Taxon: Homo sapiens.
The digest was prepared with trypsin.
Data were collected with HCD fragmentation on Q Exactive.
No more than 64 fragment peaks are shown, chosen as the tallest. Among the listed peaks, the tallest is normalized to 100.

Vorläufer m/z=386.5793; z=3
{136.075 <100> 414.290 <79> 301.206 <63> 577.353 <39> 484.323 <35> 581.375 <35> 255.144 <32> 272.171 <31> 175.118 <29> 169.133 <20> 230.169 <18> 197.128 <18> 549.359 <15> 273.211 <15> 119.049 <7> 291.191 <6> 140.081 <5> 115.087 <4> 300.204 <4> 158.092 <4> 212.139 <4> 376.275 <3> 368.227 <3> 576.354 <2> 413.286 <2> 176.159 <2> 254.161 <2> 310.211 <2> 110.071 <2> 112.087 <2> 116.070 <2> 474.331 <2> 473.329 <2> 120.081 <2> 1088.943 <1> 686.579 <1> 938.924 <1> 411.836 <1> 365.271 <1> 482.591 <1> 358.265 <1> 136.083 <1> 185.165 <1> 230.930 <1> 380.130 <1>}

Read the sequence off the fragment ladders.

The precursor ion at m/z 386.5793 carries charge 3+, so its neutral mass is 1156.716 Da.

Stepping through the y ions from the C-terminus, beginning from water plus a proton (19.018):
y1 175.118: +156.100 = R
y2 272.171: +97.053 = P
y4 484.323: +212.152 = a gap that may be L/I + V (this step gives no order)
y5 581.375: +97.052 = P
Gap between the last y ion and the whole peptide (MH+): 576.35 = a gap, left open

The b ladder begins at 1.007 (a proton) and is read from the N-terminus:
b1 301.206: +300.199 = A with the terminal +229.16
b2 414.290: +113.084 = L/I
b3 577.353: +163.063 = Y

Combined: (tmt)-ALYP(212.152 Da)PR. These steps give only the mass of each gap. L is written for L/I.

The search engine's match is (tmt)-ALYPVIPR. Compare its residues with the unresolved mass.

212.152 = VI (calculated 212.152)
The whole peptide comes to 1156.717 Da, against 1156.716 measured.

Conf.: very strong
Explained peaks: 112.087 is imm R-NH3 | 136.075 is imm Y | 158.092 is y1-NH3 | 169.133 is int PV-CO | 175.118 is y1 | 197.128 is int PV | 230.169 is cleaved tag | 254.161 is y2-H2O | 255.144 is y2-NH3 | 272.171 is y2 | 273.211 is a1 | 291.191 is y5++ | 301.206 is b1 | 310.211 is int PVI | 368.227 is y3-NH3 | 414.290 is b2 | 484.323 is y4 | 549.359 is a3 | 577.353 is b3 | 581.375 is y5